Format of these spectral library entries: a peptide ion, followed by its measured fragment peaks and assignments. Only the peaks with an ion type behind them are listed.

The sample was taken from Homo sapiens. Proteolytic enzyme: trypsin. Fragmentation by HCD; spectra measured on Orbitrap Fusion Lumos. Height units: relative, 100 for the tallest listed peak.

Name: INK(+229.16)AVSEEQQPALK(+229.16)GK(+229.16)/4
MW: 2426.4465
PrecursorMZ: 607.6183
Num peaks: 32
217.081 6 int(SE)
228.134 5 b2
230.170 33 tag ion
293.199 25 b3^2+
328.718 5 b4^2+
346.125 3 int(SEE)
376.276 8 y1
395.781 7 y3^2+
433.297 9 y2
452.323 9 y4^2+
472.306 15 int(NK(+229.16))
487.842 9 y5^2+
536.368 100 y6^2+
543.345 9 int(NK(+229.16)A)
585.389 13 b3
591.885 12 y7-NH3^2+
600.397 11 y7^2+
628.433 3 a4
642.409 5 int(NK(+229.16)AV)
655.910 9 y8-NH3^2+
656.427 15 b4
664.425 8 y8^2+
727.503 3 a5
728.949 6 y9^2+
755.495 12 b5
790.559 3 y3
793.469 5 y10^2+
828.471 9 y11-NH3^2+
836.985 23 y11^2+
971.573 5 b7
1071.728 13 y6
1100.611 5 b8
ID confidence: firm, 99%

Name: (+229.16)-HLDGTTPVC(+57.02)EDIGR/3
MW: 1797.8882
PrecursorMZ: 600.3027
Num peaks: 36
110.072 9 imm(H)
158.093 5 y1-NH3
169.134 34 int(PV-CO)
175.119 13 y1
197.129 10 int(PV)
230.171 34 tag ion
232.141 7 y2
290.082 4 int(C(+57.02)E)
298.175 30 b3^2+
326.686 26 b4^2+
339.236 7 a1
345.226 48 y3
357.159 5 int(PVC(+57.02))
367.231 47 b1
368.204 39 b5-H2O^2+
377.210 6 b5^2+
405.109 15 int(C(+57.02)ED)
418.728 15 b6-H2O^2+
452.318 4 a2
460.253 18 y4
467.255 4 b7-H2O^2+
473.228 18 y8^2+
480.315 19 b2
589.295 18 y5
595.341 37 b3
652.363 22 b4
725.417 12 a5
732.301 7 y6-NH3
735.400 22 b5-H2O
749.326 96 y6
753.411 23 b5
826.462 7 a6
836.446 17 b6-H2O
848.394 43 y7
854.455 17 b6
945.446 100 y8
ID confidence: firm, 99%

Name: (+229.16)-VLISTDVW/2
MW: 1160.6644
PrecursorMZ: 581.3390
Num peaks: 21
159.092 6 imm(W)
205.097 16 y1
217.082 2 int(TD)
230.170 4 tag ion
286.104 3 int(STD-H2O)
301.244 3 a1
304.114 2 int(STD)
304.166 3 y2
329.239 11 b1
414.328 1 a2
442.323 25 b2
527.410 2 a3
555.407 26 b3
624.428 4 b4-H2O
642.439 9 b4
725.475 4 b5-H2O
743.485 4 b5
840.500 5 b6-H2O
858.511 100 b6
929.584 5 a7
957.579 8 b7
ID confidence: firm, 99%

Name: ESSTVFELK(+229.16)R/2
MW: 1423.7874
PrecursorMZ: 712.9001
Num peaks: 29
120.080 9 imm(F)
175.118 42 y1
189.087 13 a2
199.070 10 b2-H2O
217.081 10 b2
230.169 54 tag ion
277.116 6 int(FE)
286.102 13 b3-H2O
387.151 27 b4-H2O
405.162 7 b4
461.294 7 y5^2+
486.220 12 b5-H2O
510.822 7 y6^2+
515.352 9 y2-NH3
561.347 15 y7^2+
604.863 30 y8^2+
628.435 18 y3-NH3
645.463 12 y3
648.379 46 y9^2+
703.895 100 p-H2O^2+
747.458 9 int(FELK(+229.16))
757.474 20 y4-NH3
774.504 13 y4
904.544 47 y5-NH3
921.571 56 y5
1003.616 12 y6-NH3
1020.637 21 y6
1121.688 12 y7
1208.717 13 y8
ID confidence: firm, 99%